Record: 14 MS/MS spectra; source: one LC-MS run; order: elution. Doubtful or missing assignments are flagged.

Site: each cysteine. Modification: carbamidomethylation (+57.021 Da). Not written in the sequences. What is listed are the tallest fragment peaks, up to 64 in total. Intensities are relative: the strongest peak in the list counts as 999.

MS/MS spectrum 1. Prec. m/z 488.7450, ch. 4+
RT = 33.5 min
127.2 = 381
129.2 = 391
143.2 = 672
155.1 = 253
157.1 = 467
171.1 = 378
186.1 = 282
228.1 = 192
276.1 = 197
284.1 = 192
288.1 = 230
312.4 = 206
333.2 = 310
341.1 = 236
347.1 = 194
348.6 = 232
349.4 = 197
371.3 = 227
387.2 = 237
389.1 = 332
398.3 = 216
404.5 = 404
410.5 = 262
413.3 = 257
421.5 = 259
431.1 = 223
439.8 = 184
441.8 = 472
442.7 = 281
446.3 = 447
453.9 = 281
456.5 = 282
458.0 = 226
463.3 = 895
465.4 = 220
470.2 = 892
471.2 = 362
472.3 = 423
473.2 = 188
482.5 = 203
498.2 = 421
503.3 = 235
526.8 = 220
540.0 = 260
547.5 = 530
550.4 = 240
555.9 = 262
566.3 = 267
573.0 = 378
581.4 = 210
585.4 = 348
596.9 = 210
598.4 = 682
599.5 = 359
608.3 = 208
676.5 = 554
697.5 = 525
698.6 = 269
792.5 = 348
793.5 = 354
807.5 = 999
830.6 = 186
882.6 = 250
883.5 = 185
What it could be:
* GPVGHGFASM(ox)LGQVQGHTR (prob. 0.99)
Organism: Methylorubrum extorquens
Fragment annotation: 127.2 is a2, 155.1 is b2, 157.1 is y1-H2O, 276.1 is y2, 413.3 is y3, 470.2 is y4, 471.2 is y4 M+1, 498.2 is y9 2+, 581.4 is y5-NH3, 598.4 is y5, 599.5 is y5 M+1, 697.5 is y6, 698.6 is y6 M+1, 882.6 is y8

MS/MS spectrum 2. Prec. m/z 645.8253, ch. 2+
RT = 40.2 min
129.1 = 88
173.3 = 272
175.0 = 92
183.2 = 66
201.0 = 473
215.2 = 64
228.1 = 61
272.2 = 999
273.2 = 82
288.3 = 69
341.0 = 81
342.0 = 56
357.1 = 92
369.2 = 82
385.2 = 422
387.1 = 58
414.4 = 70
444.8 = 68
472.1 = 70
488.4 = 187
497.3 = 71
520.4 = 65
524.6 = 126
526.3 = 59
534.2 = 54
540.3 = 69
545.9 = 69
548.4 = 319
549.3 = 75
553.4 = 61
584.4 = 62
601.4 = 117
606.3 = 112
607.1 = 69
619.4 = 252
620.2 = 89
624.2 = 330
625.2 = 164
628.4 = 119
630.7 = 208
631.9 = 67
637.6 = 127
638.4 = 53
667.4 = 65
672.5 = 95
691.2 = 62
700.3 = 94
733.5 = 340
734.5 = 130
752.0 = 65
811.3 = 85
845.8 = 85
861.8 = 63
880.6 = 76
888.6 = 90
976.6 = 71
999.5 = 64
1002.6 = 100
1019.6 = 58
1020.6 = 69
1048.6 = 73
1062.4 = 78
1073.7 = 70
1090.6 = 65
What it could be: unknown

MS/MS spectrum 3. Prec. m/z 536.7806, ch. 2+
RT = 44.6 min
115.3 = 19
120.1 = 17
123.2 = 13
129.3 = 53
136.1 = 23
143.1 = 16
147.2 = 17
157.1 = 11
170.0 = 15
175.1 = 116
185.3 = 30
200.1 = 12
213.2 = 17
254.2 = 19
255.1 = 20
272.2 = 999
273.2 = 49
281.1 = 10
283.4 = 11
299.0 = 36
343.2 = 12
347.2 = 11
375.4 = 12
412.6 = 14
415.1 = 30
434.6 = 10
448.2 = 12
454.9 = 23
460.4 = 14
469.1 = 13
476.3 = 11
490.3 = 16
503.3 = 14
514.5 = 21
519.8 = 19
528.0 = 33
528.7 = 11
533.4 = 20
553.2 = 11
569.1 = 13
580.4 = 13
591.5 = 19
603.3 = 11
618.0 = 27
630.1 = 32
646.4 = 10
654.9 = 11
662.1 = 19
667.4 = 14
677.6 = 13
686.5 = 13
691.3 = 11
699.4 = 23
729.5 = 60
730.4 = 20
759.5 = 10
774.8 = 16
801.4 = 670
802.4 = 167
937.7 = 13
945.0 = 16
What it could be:
* AAEAAAQRER (prob. 0.40)
Fragment annotation: 175.1 is y1, 255.1 is b3-NH3, 272.2 is b3, 801.4 is y7, 802.4 is y7 M+1

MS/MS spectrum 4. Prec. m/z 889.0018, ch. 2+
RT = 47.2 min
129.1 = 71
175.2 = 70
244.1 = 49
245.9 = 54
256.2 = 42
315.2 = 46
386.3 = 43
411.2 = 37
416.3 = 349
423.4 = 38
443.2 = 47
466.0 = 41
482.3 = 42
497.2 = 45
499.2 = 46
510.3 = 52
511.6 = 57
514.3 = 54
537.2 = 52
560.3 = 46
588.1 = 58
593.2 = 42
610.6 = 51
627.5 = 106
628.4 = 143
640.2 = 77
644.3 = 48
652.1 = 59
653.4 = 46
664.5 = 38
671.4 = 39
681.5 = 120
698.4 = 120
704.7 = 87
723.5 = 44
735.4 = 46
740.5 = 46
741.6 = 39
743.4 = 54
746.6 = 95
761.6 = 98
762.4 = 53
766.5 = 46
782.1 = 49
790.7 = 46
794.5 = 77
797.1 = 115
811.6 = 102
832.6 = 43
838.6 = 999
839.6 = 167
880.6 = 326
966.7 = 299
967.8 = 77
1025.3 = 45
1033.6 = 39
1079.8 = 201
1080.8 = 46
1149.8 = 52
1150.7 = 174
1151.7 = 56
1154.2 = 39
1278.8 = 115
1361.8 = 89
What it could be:
* LAANEQALKPLPDAVAR (prob. 0.99)
Fragment annotation: 175.2 is y1, 256.2 is b3, 416.3 is y4, 482.3 is b5-NH3, 514.3 is y5-NH3, 627.5 is b6, 628.4 is y6, 640.2 is y12 2+, 681.5 is b7-NH3 or b13 2+, 698.4 is b7, 704.7 is y13 2+, 723.5 is y7-H2O, 741.6 is y7, 761.6 is y14 2+, 794.5 is b8-NH3, 797.1 is y15 2+, 811.6 is b8, 832.6 is y16 2+, 838.6 is y8, 839.6 is y8 M+1, 966.7 is y9, 967.8 is y9 M+1, 1079.8 is y10, 1080.8 is y10 M+1, 1149.8 is b11, 1150.7 is y11, 1151.7 is y11 M+1, 1278.8 is y12, 1361.8 is b13

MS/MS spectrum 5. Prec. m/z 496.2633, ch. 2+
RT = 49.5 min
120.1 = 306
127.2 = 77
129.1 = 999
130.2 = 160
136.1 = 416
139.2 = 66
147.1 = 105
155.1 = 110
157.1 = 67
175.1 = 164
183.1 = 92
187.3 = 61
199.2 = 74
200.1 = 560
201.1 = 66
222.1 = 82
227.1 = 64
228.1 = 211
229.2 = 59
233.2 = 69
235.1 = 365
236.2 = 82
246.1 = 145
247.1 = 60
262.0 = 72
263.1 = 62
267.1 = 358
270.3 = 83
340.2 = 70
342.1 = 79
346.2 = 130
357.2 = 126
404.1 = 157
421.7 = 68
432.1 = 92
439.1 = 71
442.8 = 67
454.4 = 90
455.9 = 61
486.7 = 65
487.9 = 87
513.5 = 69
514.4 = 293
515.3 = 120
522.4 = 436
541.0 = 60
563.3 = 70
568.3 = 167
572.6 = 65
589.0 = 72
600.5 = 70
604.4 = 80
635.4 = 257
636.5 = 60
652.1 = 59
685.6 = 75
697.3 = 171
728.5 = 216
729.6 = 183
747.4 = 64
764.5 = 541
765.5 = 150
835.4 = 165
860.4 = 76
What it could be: no reliable match

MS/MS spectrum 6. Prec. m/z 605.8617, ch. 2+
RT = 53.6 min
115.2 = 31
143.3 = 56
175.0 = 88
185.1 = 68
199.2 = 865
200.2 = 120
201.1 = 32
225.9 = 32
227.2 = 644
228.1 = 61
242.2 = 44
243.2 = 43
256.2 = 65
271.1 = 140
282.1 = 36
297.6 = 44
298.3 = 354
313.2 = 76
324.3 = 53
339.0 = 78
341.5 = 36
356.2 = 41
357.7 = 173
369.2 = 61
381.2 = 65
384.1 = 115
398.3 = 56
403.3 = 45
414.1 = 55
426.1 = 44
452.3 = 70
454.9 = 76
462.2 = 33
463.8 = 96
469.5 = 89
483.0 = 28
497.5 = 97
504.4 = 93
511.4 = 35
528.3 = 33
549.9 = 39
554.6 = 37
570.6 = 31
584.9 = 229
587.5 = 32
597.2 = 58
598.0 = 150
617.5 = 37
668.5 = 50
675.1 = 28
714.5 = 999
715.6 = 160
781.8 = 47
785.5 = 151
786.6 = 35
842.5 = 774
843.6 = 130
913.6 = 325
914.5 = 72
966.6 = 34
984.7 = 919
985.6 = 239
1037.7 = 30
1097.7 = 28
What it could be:
* LLAAGAPLTVER (prob. 0.99)
Organism: Methylorubrum extorquens
Fragment annotation: 175.0 is y1, 199.2 is a2, 227.2 is b2, 298.3 is b3, 357.7 is y6 2+, 369.2 is b4, 398.3 is a5, 403.3 is y3, 497.5 is b6, 504.4 is y4, 617.5 is y5, 714.5 is y6, 715.6 is y6 M+1, 785.5 is y7, 786.6 is y7 M+1, 842.5 is y8, 843.6 is y8 M+1, 913.6 is y9, 914.5 is y9 M+1, 966.6 is y10-H2O, 984.7 is y10, 985.6 is y10 M+1, 1097.7 is y11

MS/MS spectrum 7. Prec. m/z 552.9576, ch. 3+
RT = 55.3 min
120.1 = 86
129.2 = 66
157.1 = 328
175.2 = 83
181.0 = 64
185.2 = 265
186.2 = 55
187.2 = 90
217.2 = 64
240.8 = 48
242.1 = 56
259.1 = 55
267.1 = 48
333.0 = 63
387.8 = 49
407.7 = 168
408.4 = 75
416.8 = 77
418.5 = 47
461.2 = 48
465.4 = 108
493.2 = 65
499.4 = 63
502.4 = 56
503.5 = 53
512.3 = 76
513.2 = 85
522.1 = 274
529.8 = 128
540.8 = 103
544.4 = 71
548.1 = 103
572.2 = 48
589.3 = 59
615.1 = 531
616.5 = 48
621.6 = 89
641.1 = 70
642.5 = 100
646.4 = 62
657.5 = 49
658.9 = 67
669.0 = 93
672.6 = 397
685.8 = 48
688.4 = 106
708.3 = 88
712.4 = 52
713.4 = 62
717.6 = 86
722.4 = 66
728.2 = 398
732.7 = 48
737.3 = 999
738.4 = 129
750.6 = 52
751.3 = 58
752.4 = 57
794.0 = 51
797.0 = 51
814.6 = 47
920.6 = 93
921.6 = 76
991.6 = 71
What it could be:
* ALEDGELDAEAIVRR (prob. 0.90)
Organism: Methylorubrum extorquens
Fragment annotation: 157.1 is a2, 175.2 is y1, 185.2 is b2, 407.7 is y7 2+, 465.4 is y8 2+, 522.1 is y9 2+ or b10 2+, 615.1 is y11 2+ or b6, 672.6 is y12 2+, 728.2 is b7, 737.3 is y13 2+, 814.6 is y7

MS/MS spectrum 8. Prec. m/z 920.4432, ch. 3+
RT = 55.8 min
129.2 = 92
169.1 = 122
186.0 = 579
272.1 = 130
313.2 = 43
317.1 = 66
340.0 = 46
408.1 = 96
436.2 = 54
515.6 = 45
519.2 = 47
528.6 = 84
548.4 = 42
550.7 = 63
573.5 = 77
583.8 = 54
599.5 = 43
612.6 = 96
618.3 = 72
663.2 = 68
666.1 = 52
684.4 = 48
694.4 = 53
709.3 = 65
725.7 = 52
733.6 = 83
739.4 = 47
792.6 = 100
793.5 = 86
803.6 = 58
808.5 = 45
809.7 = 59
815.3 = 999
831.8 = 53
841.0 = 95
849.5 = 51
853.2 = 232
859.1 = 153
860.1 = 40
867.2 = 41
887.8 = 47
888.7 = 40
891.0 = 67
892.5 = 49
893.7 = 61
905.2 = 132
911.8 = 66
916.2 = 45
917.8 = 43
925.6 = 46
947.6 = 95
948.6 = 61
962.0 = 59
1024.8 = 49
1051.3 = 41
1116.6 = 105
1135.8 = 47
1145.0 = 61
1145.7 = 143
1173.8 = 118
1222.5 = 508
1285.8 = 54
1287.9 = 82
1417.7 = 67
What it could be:
* GQMPGGPVNIEYVSANPTGPMHVGHGR (prob. 0.90)
Organism: Methylorubrum extorquens
Fragment annotation: 169.1 is b2-NH3, 186.0 is b2, 317.1 is b3, 573.5 is y11 2+, 666.1 is y13 2+, 709.3 is y14 2+, 815.3 is y24 3+, 853.2 is y25-H2O 3+ or y25-NH3 3+, 859.1 is y25 3+, 905.2 is y17 2+, 947.6 is y9, 948.6 is y9 M+1, 1116.6 is y21 2+, 1145.7 is y11, 1173.8 is y23 2+, 1222.5 is y24 2+, 1287.9 is y25 2+, 1417.7 is y14

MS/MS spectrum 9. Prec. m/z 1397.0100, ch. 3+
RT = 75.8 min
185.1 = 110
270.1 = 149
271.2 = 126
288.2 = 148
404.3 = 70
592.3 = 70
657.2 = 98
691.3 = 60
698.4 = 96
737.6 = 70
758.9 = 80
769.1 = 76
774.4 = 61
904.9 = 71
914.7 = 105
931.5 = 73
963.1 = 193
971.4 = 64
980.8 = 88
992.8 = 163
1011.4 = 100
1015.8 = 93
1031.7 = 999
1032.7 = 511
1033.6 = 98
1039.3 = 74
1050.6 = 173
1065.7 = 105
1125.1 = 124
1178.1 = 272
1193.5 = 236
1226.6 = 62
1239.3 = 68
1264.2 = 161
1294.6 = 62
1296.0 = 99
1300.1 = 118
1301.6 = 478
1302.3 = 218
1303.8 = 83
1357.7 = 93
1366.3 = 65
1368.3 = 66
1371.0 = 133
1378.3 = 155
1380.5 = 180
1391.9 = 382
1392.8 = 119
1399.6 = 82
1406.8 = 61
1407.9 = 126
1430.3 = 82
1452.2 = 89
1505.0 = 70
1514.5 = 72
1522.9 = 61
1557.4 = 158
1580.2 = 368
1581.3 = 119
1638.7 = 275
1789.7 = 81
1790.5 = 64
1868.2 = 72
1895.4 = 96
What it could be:
* STVIGGVNADYSVLTDKDEAGNRQTHWQDPWLFAQNR (prob. 0.60)
Fragment annotation: 270.1 is b3-H2O, 288.2 is b3, 1031.7 is y8, 1032.7 is y8 M+1, 1301.6 is y34 3+, 1368.3 is y36 3+, 1580.2 is b29 2+, 1638.7 is y27 2+

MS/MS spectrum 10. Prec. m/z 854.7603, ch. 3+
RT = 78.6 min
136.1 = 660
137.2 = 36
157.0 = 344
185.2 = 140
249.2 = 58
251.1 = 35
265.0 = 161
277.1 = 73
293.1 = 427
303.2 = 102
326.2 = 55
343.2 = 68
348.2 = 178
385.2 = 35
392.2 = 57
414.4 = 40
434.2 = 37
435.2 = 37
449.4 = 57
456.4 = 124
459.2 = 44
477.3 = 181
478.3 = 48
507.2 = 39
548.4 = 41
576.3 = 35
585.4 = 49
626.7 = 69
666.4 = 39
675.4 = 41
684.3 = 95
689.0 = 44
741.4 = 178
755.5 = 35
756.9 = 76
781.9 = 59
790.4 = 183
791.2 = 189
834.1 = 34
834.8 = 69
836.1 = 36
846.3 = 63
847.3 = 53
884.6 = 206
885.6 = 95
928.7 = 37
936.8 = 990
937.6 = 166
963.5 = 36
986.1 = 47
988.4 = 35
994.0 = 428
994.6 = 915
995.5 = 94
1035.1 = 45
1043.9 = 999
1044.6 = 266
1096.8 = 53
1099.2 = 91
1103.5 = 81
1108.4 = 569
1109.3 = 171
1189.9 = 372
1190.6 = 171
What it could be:
* ALYEVDYEVNNRPDWIEIPAR (prob. 0.99)
Organism: Methylorubrum extorquens
Fragment annotation: 136.1 is imm(Y), 157.0 is a2 or y1-H2O, 185.2 is b2, 293.1 is y5 2+, 326.2 is y3-NH3, 343.2 is y3, 348.2 is b3, 456.4 is y4, 459.2 is b4-H2O, 477.3 is b4, 478.3 is b4 M+1, 548.4 is a5, 576.3 is b5, 585.4 is y5, 684.3 is y11 2+, 741.4 is y12 2+, 790.4 is y13 2+, 884.6 is y7, 885.6 is y7 M+1, 936.8 is y15 2+, 994.0 is y16 2+, 1043.9 is y17 2+, 1099.2 is y18-H2O 2+, 1108.4 is y18 2+, 1189.9 is y19 2+

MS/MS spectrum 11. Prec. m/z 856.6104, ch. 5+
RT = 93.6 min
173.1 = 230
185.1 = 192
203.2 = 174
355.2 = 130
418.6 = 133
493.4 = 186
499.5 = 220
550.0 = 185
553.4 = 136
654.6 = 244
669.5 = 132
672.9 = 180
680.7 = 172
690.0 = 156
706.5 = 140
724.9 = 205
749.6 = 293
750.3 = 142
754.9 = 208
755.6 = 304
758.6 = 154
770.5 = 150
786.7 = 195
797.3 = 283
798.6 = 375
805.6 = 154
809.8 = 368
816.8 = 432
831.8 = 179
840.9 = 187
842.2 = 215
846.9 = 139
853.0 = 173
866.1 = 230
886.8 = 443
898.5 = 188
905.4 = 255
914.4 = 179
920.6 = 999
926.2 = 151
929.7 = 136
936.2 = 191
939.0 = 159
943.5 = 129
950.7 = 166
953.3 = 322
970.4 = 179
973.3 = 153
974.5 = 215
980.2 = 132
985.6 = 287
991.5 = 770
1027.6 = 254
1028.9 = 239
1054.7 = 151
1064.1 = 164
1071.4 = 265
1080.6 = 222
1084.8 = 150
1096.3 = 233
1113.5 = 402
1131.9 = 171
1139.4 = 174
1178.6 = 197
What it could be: unknown

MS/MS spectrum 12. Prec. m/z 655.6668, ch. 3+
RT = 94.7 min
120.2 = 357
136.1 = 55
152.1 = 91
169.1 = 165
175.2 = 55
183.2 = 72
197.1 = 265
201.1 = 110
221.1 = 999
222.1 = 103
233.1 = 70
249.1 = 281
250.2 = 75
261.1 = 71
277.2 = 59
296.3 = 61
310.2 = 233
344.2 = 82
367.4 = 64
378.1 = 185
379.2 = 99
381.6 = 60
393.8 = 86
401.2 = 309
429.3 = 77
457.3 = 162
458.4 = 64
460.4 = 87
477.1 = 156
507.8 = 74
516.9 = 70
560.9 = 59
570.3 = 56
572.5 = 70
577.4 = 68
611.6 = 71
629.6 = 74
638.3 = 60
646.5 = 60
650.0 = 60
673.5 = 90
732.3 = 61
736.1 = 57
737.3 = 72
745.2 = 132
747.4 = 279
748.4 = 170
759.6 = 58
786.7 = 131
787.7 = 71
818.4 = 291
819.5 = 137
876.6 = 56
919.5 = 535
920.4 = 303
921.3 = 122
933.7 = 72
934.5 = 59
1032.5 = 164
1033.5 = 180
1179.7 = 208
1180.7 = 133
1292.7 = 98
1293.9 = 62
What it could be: none found

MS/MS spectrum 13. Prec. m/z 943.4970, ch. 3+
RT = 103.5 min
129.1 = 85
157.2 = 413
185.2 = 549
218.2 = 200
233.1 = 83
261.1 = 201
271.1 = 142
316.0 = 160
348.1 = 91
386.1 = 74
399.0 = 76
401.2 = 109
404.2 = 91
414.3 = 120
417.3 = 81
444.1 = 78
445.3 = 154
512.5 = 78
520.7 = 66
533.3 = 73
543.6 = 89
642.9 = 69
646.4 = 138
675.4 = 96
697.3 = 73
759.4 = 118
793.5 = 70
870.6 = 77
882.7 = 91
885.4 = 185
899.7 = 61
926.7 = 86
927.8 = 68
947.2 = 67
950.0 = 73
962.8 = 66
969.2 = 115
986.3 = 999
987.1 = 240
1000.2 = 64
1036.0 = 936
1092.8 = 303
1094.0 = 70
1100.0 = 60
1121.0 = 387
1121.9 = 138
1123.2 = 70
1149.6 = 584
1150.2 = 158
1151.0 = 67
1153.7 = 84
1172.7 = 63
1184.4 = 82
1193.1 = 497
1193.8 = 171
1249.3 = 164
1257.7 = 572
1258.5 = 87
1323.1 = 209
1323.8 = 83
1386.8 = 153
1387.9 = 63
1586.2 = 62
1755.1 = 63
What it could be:
* AIMESGGLVSDAIVVGIVADRIEEADAK (prob. 0.90)
Organism: Methylorubrum extorquens
Fragment annotation: 129.1 is y1-H2O, 157.2 is a2, 185.2 is b2, 218.2 is y2, 404.2 is y4, 417.3 is a4, 445.3 is b4, 533.3 is y5, 646.4 is b7, 759.4 is b8, 885.4 is y17 2+, 986.3 is y19 2+, 1036.0 is y20 2+, 1121.0 is y22 2+, 1149.6 is y23 2+, 1193.1 is y24 2+, 1257.7 is y25 2+, 1323.1 is y26 2+, 1386.8 is y13, 1387.9 is y13 M+1

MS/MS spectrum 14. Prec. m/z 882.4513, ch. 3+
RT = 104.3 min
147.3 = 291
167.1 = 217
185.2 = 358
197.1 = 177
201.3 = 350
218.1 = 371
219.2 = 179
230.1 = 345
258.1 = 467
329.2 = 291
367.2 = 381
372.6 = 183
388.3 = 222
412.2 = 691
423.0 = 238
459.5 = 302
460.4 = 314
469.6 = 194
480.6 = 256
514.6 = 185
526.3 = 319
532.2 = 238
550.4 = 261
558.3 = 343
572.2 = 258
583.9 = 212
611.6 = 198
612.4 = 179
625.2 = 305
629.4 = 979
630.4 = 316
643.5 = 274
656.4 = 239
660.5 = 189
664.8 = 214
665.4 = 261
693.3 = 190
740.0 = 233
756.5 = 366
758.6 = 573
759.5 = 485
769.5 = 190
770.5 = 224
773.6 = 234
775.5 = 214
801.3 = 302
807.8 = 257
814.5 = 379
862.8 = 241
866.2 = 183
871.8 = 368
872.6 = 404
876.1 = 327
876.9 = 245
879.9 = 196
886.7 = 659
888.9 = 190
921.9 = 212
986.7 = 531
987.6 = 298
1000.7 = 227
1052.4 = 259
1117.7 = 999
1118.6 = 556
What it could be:
* AIICESIVNPCATVMDIEGIAAVAK (prob. 0.99)
Fragment annotation: 147.3 is y1, 167.1 is b2-H2O, 185.2 is b2, 218.1 is y2, 388.3 is y4, 459.5 is y5, 572.2 is y6, 611.6 is y7-H2O, 629.4 is y7, 630.4 is y7 M+1, 664.8 is b12 2+, 758.6 is y8, 769.5 is b7-H2O, 871.8 is y9, 886.7 is b8, 986.7 is y10, 987.6 is y10 M+1, 1000.7 is b9, 1117.7 is y11, 1118.6 is y11 M+1

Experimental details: In terms of species, the sample is from Methylorubrum extorquens PA1. The proteins were cleaved with trypsin. Instrument: Orbitrap Fusion, HCD. Fragment masses are of low resolution, good to about 0.5 m/z.